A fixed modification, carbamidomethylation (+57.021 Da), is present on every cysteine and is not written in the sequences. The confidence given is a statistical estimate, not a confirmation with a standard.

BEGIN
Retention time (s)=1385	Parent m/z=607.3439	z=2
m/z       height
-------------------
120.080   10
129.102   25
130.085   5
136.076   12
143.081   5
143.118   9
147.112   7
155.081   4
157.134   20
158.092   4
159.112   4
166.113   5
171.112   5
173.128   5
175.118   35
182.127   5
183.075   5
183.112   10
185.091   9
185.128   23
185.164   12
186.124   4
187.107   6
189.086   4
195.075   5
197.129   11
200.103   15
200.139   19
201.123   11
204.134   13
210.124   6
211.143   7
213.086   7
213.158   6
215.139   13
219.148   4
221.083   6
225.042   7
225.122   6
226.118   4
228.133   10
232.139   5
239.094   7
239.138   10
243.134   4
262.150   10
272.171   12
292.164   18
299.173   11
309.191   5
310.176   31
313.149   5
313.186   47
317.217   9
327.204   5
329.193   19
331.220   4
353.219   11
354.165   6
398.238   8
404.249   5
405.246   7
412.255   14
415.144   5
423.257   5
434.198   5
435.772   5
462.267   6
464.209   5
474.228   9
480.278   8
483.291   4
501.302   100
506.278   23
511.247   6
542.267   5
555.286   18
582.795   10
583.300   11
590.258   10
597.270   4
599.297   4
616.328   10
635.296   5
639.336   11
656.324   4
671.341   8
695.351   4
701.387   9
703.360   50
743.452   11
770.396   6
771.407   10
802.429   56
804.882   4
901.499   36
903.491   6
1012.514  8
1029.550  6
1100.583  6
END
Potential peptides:
1. LAQVVSDPSLGK [very strong]
Mods: none; Calculated monoisotopic mass: 1212.6714 Da; Intensity explained: 44%; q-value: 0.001
Labelled peaks: y1 (147.112), y2 (204.134), y3 (317.217), y4 (404.249), y5 (501.302), y6 (616.328), y7 (703.360), y8 (802.429), y9 (901.499), y10 (1029.550), y11 (1100.583), b2 (185.128), b3 (313.186), b4 (412.255), y1-H2O (129.102), y1-NH3 (130.085), y2-H2O (186.124), y2-NH3 (187.107), y5-H2O (483.291), y6-NH3 (599.297), y10-H2O++ (506.278), a2 (157.134), internal-AQV (299.173), internal-QVV (327.204), internal-AQVV (398.238)

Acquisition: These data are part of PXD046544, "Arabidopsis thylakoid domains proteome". Derived from Arabidopsis thaliana. The sample: strain: Col-0; genotype: wild type; material: thylakoid grana fraction. Protease for the digest: trypsin. Measured on Q Exactive (HCD).